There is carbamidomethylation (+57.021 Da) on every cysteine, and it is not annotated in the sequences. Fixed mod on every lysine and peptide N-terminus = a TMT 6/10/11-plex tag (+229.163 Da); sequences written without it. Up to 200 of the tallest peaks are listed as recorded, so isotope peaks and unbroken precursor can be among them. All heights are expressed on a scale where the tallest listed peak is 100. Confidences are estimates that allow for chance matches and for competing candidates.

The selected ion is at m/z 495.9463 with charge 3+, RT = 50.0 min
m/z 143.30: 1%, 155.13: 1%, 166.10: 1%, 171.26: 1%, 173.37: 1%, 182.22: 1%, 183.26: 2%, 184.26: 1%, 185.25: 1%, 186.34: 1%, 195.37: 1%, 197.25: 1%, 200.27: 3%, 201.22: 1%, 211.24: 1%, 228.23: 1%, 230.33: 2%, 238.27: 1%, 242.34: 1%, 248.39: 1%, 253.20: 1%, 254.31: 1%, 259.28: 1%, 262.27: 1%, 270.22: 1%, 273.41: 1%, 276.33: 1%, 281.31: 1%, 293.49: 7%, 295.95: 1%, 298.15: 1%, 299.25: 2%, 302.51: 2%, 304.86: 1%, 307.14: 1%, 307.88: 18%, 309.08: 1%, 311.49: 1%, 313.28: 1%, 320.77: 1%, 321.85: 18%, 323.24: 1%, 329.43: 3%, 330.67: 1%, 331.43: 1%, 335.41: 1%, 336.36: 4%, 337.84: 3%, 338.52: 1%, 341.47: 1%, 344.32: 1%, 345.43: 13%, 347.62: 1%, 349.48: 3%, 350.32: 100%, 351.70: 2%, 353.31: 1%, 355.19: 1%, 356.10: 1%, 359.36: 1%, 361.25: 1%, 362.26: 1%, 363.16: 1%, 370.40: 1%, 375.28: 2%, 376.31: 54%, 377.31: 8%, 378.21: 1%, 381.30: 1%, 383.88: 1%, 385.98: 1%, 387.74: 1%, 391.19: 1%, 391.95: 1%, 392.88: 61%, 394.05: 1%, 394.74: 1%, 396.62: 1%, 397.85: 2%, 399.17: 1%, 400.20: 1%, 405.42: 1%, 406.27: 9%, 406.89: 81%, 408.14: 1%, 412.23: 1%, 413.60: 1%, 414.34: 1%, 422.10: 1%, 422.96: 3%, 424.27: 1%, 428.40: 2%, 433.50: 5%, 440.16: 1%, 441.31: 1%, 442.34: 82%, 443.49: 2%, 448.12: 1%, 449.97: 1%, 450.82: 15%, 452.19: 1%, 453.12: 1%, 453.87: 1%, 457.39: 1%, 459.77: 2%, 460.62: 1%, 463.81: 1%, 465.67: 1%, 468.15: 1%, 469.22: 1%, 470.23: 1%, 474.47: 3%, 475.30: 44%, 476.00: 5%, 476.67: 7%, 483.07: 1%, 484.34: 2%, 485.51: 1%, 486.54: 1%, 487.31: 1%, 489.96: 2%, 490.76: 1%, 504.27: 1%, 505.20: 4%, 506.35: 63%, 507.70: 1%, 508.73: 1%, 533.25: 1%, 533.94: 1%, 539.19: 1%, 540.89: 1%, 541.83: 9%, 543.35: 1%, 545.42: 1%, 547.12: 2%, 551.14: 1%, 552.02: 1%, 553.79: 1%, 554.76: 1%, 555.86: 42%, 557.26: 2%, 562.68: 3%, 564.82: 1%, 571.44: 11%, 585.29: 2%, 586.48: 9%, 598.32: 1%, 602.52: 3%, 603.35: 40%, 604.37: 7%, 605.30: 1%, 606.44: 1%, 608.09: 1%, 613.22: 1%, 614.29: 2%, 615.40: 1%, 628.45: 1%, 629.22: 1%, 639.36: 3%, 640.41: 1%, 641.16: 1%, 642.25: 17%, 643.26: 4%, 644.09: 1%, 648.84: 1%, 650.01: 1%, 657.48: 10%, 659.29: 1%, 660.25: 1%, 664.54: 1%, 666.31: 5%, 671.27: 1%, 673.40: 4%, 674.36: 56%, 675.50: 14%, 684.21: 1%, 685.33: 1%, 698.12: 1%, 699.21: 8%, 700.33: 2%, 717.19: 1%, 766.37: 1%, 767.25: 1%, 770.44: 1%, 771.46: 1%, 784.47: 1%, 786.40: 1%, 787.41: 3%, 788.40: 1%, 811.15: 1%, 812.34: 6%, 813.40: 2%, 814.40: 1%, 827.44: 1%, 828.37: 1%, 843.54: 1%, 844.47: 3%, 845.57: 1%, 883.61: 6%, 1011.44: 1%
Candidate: DCHGIAQVK
Confidence: secure
Molecular formula: C58[13C]8H110N16[15N]2O18S
Theoretical neutral mass: 1484.8175 Da
Precursor mass error: -0.3 ppm
Bonds covered: 8 of 8
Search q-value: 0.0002
Taxon: Paratrimastix pyriformis
Measured neutral mass: 1484.817 Da
Order not fixed by the main ion series: none
Matched peaks: 350.32 b4^2+, 442.34 b6^2+, 406.89 b5^2+, 506.35 b7^2+, 674.36 y4, 376.31 y1, 475.30 y2, 555.86 b8^2+, 603.35 y3, 321.85 b3^2+, 642.25 b3, 675.50 y4 iso1, 571.44 y8^2+, 657.48 y4-17, 699.21 b4, 377.31 y1 iso1, 604.37 y3 iso1, 812.34 b5, 505.20 b2, 643.26 b3 iso1, 787.41 y5, 844.47 y6, 337.84 y4^2+, 422.96 y6^2+, 700.33 b4 iso1, 813.40 b5 iso1, 788.40 y5 iso1, 845.57 y6 iso1

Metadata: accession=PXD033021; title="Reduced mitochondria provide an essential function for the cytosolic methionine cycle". The sample material stems from Paratrimastix pyriformis. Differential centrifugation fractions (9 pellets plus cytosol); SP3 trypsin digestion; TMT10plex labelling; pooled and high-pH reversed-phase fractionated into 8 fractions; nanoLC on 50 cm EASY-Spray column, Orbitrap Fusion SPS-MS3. Protein digestion was performed with trypsin. The spectra come from Orbitrap Fusion, and fragmentation was by CID. Fragment m/z values are accurate only to about 0.5.